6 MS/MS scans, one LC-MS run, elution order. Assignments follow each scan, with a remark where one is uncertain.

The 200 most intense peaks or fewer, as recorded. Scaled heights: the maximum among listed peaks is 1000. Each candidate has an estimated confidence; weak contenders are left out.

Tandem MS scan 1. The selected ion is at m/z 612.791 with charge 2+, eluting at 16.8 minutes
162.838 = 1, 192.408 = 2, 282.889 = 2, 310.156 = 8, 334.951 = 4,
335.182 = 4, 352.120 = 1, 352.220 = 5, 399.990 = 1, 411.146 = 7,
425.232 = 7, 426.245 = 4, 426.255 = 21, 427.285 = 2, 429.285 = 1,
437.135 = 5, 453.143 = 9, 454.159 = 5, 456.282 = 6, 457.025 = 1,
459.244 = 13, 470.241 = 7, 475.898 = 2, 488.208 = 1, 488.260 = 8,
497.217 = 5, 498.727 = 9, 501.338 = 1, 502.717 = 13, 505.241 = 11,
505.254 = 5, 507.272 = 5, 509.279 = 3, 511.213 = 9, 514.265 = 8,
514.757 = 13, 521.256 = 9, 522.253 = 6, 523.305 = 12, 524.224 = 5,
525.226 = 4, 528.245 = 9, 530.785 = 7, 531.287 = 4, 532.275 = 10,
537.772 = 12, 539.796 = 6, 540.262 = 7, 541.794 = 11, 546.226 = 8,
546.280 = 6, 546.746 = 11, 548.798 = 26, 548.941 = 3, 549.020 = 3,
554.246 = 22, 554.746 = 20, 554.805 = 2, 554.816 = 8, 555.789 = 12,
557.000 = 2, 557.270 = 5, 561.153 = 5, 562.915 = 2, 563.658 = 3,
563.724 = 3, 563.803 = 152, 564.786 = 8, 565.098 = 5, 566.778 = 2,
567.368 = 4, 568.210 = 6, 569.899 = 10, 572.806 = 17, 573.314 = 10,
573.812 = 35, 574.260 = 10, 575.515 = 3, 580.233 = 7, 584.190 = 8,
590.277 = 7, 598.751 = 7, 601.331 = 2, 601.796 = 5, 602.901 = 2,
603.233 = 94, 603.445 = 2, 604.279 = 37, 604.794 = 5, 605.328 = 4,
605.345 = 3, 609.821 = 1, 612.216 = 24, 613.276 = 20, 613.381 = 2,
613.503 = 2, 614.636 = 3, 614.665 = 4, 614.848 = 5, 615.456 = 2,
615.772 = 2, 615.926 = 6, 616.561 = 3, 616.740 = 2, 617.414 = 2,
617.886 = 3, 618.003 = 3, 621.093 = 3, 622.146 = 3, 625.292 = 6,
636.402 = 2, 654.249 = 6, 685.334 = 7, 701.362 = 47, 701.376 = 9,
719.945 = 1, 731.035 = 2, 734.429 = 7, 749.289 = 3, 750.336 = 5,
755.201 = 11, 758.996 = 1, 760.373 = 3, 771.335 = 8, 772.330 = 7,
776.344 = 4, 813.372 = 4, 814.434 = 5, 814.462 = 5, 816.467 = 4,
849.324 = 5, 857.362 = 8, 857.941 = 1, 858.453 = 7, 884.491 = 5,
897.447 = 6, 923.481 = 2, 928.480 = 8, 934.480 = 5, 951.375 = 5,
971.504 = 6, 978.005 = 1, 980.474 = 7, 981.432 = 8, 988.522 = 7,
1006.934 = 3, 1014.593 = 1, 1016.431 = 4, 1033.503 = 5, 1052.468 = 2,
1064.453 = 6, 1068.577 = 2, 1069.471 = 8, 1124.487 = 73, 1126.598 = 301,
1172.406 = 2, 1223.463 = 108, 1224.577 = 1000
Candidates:
1. RSS(+79.97)LPVSNER, probability 45%
2. RS(+79.97)SLPVSNER, probability 45%
Peak annotations (best match): b_3+ at 411.146, b_4-H3PO4+ at 426.245, y_4-NH3+ at 488.208, y_4+ at 505.241, b_5-H3PO4+ at 523.305, b_4+ at 524.224, b_4+ M+1 at 525.226, p-H3PO4++ at 563.803, p-NH3++ at 604.279, y_6+ at 701.362, y_7+ at 814.434, y_8+ at 981.432, p+ at 1224.577

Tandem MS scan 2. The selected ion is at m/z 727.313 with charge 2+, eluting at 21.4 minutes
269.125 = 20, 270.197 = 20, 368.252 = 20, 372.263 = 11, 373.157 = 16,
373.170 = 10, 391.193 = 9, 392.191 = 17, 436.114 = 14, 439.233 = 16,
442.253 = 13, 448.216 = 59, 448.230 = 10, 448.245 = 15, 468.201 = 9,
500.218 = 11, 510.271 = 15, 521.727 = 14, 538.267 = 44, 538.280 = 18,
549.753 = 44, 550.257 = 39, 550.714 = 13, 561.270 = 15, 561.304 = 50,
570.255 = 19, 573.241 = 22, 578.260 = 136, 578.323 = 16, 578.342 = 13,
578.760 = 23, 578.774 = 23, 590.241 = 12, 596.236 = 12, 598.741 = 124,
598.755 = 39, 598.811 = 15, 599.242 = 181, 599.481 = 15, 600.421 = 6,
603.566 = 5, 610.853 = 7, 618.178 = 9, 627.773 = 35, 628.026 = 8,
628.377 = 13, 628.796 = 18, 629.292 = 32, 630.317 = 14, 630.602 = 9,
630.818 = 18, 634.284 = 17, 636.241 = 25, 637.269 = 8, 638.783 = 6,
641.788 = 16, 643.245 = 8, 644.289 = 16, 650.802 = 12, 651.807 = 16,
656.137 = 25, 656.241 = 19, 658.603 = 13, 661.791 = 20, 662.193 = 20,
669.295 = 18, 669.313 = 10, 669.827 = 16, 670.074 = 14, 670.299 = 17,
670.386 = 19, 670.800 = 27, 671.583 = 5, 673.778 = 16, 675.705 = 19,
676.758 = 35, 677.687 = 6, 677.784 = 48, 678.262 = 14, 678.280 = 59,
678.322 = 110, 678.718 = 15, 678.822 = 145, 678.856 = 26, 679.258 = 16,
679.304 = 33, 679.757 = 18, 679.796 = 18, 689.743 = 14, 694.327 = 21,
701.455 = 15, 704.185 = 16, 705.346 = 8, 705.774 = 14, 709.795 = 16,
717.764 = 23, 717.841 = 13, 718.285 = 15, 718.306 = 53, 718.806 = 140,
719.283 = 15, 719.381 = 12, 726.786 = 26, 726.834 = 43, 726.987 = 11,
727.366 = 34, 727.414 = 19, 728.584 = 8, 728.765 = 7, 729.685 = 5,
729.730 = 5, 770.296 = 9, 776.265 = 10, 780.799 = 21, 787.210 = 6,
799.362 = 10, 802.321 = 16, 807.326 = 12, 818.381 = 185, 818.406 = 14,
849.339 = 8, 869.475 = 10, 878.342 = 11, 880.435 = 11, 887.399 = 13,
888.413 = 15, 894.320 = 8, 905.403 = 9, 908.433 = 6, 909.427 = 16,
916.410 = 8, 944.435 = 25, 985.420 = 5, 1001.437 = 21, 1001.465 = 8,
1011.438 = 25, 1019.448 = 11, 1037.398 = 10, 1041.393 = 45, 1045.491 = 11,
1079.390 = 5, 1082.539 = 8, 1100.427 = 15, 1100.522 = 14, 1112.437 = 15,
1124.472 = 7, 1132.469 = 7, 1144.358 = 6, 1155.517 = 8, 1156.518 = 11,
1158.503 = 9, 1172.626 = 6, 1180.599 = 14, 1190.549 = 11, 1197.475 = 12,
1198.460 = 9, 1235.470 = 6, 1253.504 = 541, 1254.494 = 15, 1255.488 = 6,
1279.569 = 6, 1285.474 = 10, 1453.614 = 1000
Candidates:
1. VTGPGGS(+79.97)PC(+57.02)LGSER, probability 99%
Residues the ladder does not order: P4-S7, P8-C9, S12-R14
Peak annotations: internal-GPGG at 269.125, y_3+ at 391.193, y_4+ at 448.216, b_7-H3PO4+ at 538.267, y_11-H3PO4++ at 549.753, y_11-H3PO4++ M+1 at 550.257, y_5+ at 561.304, y_12-H3PO4++ at 578.260, y_12-H3PO4++ M+1 at 578.760, y_11-NH3++ at 590.241, y_11++ at 598.741, y_11++ M+1 at 599.242, y_13-H3PO4++ at 628.796, b_7+ at 636.241, y_13++ at 677.784, y_13++ M+1 at 678.280, p-H3PO4++ at 678.322, p-H3PO4++ M+1 at 678.822, p-H2O++ at 718.306, p-NH3++ at 718.806, y_7+ at 818.381, y_8-H3PO4+ at 887.399, b_10-H3PO4+ at 908.433, y_9-H3PO4+ at 944.435, y_10-H3PO4+ at 1001.437, b_12-H2O+ at 1132.469, y_12-H3PO4+ at 1155.517, y_12-H2O+ at 1235.470, y_12+ at 1253.504, p+ at 1453.614

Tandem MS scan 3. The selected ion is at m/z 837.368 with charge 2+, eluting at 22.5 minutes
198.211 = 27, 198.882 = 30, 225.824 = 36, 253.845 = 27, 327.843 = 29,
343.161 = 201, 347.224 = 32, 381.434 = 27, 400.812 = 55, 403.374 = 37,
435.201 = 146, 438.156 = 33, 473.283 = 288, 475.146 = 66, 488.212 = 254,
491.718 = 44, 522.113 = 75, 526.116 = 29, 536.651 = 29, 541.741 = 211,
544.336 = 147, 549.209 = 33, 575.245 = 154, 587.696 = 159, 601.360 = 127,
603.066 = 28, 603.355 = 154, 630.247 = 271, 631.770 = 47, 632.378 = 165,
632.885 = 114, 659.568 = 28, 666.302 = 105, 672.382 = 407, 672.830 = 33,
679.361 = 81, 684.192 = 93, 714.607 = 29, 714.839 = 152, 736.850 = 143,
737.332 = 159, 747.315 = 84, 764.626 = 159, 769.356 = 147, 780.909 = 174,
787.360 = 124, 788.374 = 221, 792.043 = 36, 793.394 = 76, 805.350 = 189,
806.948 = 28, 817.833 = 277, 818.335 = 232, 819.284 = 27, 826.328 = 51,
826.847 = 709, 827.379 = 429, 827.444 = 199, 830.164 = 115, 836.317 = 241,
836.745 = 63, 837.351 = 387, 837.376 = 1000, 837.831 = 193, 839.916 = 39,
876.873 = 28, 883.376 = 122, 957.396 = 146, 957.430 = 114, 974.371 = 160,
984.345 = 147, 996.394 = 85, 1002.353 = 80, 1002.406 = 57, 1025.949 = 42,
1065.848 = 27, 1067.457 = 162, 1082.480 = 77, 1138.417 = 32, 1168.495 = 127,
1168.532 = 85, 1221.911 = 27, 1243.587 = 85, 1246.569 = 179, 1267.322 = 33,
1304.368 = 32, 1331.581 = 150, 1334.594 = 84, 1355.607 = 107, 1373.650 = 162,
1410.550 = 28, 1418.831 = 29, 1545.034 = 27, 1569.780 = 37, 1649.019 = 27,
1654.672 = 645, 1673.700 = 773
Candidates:
1. EAAAYS(+79.97)SGGGAAGAGLAGR, probability 55%
2. EAAAYSS(+79.97)GGGAAGAGLAGR, probability 30%
Peak annotations (best match): b_4+ at 343.161, y_5+ at 473.283, b_5-H2O+ at 488.212, b_6-H3PO4+ at 575.245, y_15++ at 666.302, y_8+ at 672.382, y_17++ at 737.332, p-H3PO4++ at 788.374, b_11-H2O+ at 984.345, b_11+ at 1002.353, y_14+ at 1168.495, y_15+ at 1331.581

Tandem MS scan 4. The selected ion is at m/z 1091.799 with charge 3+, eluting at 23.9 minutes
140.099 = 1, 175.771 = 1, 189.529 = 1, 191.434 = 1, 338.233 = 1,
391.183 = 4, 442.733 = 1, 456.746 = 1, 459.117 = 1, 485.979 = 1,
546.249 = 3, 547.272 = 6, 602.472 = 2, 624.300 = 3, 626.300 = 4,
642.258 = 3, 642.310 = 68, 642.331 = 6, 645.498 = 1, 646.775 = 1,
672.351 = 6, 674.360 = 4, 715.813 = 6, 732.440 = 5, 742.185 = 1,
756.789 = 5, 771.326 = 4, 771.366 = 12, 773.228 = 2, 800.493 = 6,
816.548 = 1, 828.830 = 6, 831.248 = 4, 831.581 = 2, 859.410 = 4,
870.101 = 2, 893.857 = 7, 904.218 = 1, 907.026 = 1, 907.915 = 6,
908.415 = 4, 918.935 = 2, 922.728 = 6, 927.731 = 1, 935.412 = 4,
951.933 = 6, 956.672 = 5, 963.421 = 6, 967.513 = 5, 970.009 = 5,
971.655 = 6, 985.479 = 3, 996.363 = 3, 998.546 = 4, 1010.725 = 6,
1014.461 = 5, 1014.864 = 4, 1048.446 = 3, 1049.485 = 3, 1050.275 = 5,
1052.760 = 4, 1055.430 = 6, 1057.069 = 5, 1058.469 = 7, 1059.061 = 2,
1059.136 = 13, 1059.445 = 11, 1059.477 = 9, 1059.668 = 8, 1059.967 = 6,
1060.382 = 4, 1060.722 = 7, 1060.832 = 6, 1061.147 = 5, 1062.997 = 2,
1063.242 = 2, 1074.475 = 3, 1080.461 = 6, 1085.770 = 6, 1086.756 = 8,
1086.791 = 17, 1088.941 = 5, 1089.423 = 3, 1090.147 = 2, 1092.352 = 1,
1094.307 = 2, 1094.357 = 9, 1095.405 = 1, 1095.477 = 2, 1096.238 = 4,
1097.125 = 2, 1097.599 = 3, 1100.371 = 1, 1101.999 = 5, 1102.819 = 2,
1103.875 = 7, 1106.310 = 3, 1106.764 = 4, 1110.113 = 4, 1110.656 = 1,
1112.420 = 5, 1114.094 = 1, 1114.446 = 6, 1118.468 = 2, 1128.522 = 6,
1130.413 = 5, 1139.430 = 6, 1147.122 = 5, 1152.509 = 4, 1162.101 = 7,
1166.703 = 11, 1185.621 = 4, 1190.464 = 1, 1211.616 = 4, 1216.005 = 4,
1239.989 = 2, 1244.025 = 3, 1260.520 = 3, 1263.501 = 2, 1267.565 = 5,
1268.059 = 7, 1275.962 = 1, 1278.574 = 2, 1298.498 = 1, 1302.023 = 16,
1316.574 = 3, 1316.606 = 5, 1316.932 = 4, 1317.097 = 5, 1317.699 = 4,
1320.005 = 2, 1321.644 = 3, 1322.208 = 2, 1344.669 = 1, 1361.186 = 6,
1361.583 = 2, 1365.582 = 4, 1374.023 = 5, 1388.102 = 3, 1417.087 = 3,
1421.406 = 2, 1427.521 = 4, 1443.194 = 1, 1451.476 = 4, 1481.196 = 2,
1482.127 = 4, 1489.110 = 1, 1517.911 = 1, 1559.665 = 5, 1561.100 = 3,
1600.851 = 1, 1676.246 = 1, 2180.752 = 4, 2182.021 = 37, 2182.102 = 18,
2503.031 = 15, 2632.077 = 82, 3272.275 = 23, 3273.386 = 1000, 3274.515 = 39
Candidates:
1. ITETGAVKPTGEC(+57.02)SGEQS(+79.97)PDTNYEPPGEDK, probability 25%
2. ITETGAVKPTGEC(+57.02)SGEQSPDTNY(+79.97)EPPGEDK, probability 20%
Peak annotations (best match): y_3+ at 391.183, y_6-H2O+ at 624.300, y_6+ at 642.310, b_7+ at 672.351, y_13-H3PO4++ at 715.813, y_7+ at 771.366, y_14++ at 828.830, b_18-H3PO4++ at 907.915, b_18-H3PO4++ M+1 at 908.415, b_10+ at 998.546, y_9+ at 1048.446, p-H3PO4+++ at 1059.136, p-H3PO4+++ M+1 at 1059.477, y_20-H3PO4++ at 1089.423, b_24-H3PO4++ at 1267.565, b_24-H3PO4++ M+1 at 1268.059, b_13+ at 1344.669, y_12+ at 1361.583, b_23+ at 2503.031, b_24+ at 2632.077, p+ at 3273.386

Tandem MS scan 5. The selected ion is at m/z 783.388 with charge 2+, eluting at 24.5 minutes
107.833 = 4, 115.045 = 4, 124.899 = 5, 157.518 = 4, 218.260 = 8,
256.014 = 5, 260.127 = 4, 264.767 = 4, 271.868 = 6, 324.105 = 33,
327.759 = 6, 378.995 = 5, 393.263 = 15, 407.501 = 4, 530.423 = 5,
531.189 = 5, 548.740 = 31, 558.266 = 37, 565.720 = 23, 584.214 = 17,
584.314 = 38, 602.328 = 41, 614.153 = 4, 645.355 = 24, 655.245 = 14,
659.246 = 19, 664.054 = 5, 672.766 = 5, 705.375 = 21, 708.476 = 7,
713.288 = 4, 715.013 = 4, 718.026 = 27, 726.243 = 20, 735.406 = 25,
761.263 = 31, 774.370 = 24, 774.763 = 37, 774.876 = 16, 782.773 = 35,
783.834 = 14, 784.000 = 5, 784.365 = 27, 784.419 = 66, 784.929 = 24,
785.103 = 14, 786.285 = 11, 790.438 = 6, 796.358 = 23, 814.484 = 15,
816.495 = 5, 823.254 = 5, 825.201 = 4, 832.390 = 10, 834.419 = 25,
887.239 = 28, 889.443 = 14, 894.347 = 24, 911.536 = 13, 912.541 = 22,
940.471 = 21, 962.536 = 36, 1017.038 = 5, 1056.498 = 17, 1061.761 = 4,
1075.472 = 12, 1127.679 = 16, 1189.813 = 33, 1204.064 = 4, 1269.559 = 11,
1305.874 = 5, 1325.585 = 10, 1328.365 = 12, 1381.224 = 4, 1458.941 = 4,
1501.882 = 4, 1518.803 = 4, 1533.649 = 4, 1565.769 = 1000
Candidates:
1. SASNKS(+79.97)PLVLEANR, probability 40%
2. S(+79.97)ASNKSPLVLEANR, probability 15%
Peak annotations (best match): y_5-H2O+ at 584.314, y_5+ at 602.328, b_6+ at 655.245, p-H2O++ at 774.370, p-H2O++ M+1 at 774.876, y_7+ at 814.484, y_8+ at 911.536, p+ at 1565.769

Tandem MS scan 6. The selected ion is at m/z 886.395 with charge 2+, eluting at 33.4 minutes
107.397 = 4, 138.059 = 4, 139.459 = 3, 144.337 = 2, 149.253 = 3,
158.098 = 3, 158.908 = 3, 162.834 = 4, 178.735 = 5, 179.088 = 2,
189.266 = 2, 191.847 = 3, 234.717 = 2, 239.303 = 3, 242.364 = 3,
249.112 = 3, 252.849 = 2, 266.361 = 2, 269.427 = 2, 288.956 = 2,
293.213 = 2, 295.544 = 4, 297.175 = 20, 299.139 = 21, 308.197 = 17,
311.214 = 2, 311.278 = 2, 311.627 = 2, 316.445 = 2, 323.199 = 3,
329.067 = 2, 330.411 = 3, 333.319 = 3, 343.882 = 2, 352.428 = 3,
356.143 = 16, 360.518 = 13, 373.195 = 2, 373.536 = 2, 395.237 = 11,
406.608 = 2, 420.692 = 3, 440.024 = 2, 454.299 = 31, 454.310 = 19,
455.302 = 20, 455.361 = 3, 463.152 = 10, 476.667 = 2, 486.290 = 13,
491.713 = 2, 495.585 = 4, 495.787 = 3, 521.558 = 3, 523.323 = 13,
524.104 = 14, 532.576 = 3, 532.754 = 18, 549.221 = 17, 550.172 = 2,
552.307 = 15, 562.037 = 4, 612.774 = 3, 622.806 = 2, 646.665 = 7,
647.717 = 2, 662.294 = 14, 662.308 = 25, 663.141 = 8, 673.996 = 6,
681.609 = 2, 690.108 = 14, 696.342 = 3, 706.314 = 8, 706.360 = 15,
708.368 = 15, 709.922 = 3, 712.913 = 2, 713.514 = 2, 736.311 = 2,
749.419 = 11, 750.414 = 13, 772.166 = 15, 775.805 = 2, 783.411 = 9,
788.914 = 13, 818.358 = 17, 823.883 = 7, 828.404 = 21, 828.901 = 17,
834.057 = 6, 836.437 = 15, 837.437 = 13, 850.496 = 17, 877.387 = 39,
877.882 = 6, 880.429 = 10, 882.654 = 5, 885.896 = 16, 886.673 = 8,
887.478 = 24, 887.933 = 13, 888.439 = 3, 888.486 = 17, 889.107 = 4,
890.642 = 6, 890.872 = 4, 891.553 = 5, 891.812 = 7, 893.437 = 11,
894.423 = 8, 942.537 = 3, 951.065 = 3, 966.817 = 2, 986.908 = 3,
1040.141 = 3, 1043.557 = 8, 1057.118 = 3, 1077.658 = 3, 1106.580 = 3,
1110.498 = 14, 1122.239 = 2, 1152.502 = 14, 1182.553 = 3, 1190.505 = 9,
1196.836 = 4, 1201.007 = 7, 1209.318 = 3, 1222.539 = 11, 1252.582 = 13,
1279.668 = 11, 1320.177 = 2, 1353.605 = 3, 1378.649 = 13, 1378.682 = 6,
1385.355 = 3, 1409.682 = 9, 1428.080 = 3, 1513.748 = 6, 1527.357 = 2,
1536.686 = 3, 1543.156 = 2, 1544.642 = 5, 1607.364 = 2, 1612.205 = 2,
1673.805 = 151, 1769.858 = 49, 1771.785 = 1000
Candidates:
1. RAS(+79.97)PGLSMPSSS(+79.97)PPIK, probability 65%
2. RAS(+79.97)PGLSMPSS(+79.97)SPPIK, probability 10%
3. RAS(+79.97)PGLS(+79.97)MPSSSPPIK, probability 5%
4. RAS(+79.97)PGLSMPS(+79.97)SSPPIK, probability 5%
Peak annotations (best match): y_4+ at 454.299, y_5-H3PO4+ at 523.323, b_5+ at 549.221, b_6+ at 662.308, p-H2O++ at 877.387, p-H2O++ M+1 at 877.882, y_10+ at 1110.498, y_13-H3PO4+ at 1279.668, y_14+ at 1544.642, p+ at 1771.785

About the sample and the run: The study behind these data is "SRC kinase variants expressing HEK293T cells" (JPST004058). The sample was taken from Homo sapiens. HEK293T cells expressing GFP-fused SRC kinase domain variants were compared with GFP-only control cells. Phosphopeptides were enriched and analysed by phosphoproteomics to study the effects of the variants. Conditions of this sample: strain: HEK293T; material: cell lysate; extract: TiO2 phosphopeptide enrichment. The protease here was trypsin.